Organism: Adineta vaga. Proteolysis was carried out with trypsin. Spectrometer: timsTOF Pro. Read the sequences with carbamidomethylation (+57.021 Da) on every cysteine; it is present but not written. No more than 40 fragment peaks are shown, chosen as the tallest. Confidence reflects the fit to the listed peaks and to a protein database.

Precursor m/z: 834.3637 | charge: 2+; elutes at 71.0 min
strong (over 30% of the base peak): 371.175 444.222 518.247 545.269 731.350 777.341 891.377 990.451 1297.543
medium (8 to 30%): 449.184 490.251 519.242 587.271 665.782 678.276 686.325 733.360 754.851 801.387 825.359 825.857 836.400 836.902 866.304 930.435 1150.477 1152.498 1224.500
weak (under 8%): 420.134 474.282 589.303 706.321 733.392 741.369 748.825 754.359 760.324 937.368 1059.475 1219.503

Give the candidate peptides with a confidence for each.
CPIFCVCWTPDGR
Est. probability: 99%
Lower-ranked matches: none in contention

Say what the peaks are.
444.222 y(4) | 545.269 y(5) | 731.350 y(6) | 891.377 y(7) | 990.451 y(8) | 1150.477 y(9) | 1297.543 y(10) | 371.175 b(3) | 518.247 b(4) | 678.276 b(5) | 777.341 b(6) | 937.368 b(7) | 1224.500 b(9) | 490.251 a(4) | 825.359 precursor-H2O²⁺ | 825.857 precursor-NH3²⁺ | 420.134 int. CVC

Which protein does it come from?
Pre-mRNA 3' end processing protein WDR33 (EDS130_LOCUS4860, A0A813SSB3, Adineta ricciae), residues 126 to 138; the same sequence is also encoded elsewhere (other genes: 6).

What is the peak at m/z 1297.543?
The peak at m/z 1297.543 is the ion y(10), which here means the last 10 residues (FCVCWTPDGR), charge 1+.

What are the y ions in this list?
y4, y5, y6, y7, y8, y9 and y10.

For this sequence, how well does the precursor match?
The computed m/z is 834.3600; the error is therefore +4.4 ppm.